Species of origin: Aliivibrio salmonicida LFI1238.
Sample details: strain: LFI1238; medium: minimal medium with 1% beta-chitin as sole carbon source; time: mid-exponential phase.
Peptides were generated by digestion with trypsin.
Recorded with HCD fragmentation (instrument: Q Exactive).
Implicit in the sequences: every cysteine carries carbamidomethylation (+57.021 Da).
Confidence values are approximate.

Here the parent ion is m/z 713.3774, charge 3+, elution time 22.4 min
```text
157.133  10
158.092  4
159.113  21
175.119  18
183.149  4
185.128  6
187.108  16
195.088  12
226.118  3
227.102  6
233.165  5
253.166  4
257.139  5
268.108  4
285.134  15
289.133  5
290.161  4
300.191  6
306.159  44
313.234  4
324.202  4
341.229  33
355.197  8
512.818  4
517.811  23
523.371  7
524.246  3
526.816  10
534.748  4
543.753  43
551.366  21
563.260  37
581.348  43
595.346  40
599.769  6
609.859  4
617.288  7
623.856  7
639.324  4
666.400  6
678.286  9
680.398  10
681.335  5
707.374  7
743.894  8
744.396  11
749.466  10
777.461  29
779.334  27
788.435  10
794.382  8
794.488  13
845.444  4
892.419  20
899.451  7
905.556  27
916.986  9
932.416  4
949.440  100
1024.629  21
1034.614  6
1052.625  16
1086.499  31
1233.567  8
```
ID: ALRPLPEKFHGLTDQEMR - 99%
PTMs: none; Formula: C94H152N28O27S; Calculated monoisotopic mass: 2137.1102 Da; Error: +0.1 ppm; Explained intensity: 81%; Cleavages seen: 13 of 17; Residues the ladder does not order: A1-L2, P4-L5, P6-E7, Q15-E16
Ion assignments:
| m/z | ion |
|---|---|
| 157.13 | a(2) |
| 158.09 | y(1)-NH3 |
| 175.12 | y(1) |
| 185.13 | b(2) |
| 195.09 | int(HG) |
| 227.10 | int(PE) |
| 257.14 | int(FH-CO) |
| 285.13 | int(FH) |
| 289.13 | y(2)-NH3 |
| 306.16 | y(2) |
| 313.23 | a(3) |
| 324.20 | b(3)-NH3 |
| 341.23 | b(3) |
| 355.20 | int(PEK) |
| 517.81 | b(9)-H2O++ |
| 523.37 | a(5) |
| 526.82 | b(9)++ |
| 534.75 | y(9)-H2O++ |
| 543.75 | y(9)++ |
| 551.37 | b(5) |
| 563.26 | y(4) |
| 595.35 | b(10)++ |
| 617.29 | y(10)++ |
| 623.86 | b(11)++ |
| 639.32 | int(PEKFH) |
| 678.29 | y(5) |
| 680.40 | b(12)++ |
| 681.34 | y(11)++ |
| 707.37 | precursor-H2O+++ |
| 749.47 | a(7) |
| 777.46 | b(7) |
| 779.33 | y(6) |
| 788.44 | b(14)++ |
| 794.38 | y(13)++ |
| 892.42 | y(7) |
| 899.45 | y(15)++ |
| 905.56 | b(8) |
| 916.99 | b(16)++ |
| 932.42 | y(8)-NH3 |
| 949.44 | y(8) |
| 1024.63 | a(9) |
| 1034.61 | b(9)-H2O |
| 1052.63 | b(9) |
| 1086.50 | y(9) |
| 1233.57 | y(10) |